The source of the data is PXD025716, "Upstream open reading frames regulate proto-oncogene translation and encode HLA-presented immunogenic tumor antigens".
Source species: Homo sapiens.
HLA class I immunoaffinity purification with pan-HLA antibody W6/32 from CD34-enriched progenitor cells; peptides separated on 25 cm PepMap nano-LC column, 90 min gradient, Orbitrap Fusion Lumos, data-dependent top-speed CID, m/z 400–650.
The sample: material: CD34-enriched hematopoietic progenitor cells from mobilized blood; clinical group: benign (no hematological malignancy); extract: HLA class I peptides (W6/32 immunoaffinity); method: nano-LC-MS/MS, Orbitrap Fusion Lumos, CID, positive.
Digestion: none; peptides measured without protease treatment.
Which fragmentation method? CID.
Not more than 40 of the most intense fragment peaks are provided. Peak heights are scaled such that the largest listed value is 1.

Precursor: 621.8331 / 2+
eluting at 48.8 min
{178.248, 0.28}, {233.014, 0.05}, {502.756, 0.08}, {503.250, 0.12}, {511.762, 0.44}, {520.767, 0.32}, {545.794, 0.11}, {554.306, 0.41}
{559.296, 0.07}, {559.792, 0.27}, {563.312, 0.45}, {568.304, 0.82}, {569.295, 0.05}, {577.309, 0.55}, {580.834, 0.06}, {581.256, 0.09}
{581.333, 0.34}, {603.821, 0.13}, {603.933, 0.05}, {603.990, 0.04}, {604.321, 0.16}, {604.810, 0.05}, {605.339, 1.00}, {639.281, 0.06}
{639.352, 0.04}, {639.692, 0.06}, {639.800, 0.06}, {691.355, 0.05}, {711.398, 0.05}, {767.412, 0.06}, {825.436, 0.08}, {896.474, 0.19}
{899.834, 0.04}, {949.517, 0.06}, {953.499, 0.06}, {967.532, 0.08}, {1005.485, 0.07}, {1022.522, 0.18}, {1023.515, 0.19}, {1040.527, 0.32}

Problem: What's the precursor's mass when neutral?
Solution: The neutral mass is 1241.652 Da, from (m/z − 1.00728) × 2.

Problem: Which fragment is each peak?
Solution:
b10-H2O^2 511.762
b10^2 520.767
b11-H2O^2 568.304
b11^2 577.309
b6 711.398
b7 825.436
b8 896.474
b9 953.499
b10-H2O 1022.522
b10 1040.527

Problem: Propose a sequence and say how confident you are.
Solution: WPRIASNAGSIA
Reliability: 0.99

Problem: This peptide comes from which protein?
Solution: Large ribosomal subunit protein uL14 (RPL23, P62829), residues 129 to 140.

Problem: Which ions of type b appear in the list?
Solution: b6, b7, b8, b9, b10 and b11.